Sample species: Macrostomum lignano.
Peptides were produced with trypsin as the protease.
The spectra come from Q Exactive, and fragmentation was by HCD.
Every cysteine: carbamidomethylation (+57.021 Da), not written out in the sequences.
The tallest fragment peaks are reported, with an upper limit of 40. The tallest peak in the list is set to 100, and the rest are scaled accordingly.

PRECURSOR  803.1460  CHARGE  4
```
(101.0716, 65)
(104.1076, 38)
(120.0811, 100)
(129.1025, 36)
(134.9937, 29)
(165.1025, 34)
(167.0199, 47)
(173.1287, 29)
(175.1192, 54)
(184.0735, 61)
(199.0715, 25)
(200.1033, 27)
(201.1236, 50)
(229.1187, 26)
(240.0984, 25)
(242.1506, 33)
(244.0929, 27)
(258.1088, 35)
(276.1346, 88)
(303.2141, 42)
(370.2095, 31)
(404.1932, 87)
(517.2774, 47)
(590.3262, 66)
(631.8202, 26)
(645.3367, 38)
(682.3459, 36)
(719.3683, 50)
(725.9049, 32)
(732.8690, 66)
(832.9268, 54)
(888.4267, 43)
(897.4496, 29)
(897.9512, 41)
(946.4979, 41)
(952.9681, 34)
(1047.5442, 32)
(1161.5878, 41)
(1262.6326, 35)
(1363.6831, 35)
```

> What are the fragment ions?
101.0716,imm(Q)
120.0811,imm(F)
173.1287,internal SL-CO
175.1192,y1+
200.1033,internal AQ
201.1236,internal SL
229.1187,internal DL
240.0984,internal QE-H2O
242.1506,internal QL
244.0929,internal QD
258.1088,internal QE
276.1346,b2+
303.2141,y2+
370.2095,internal QQL
404.1932,b3+
517.2774,b4+
590.3262,y5+
631.8202,y11++
645.3367,b5+
682.3459,y12++
719.3683,y6+
732.8690,y13++
832.9268,y15++
888.4267,b7+
897.4496,y16++
897.9512,y16++ M+1
946.4979,y8+
952.9681,y17-NH3++
1047.5442,y9+
1161.5878,y10+
1262.6326,y11+
1363.6831,y12+

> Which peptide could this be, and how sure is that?
  FQQLQQDLDTAQESLTTTNTNLEGTEKR (99%)

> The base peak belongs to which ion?
The ion observed at m/z 120.0811 is imm(F). It represents the immonium ion of phenylalanine.

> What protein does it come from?
Tropomyosin (A0A1I8HY95), residues 50 to 77; the same sequence is also encoded elsewhere (other genes: 3).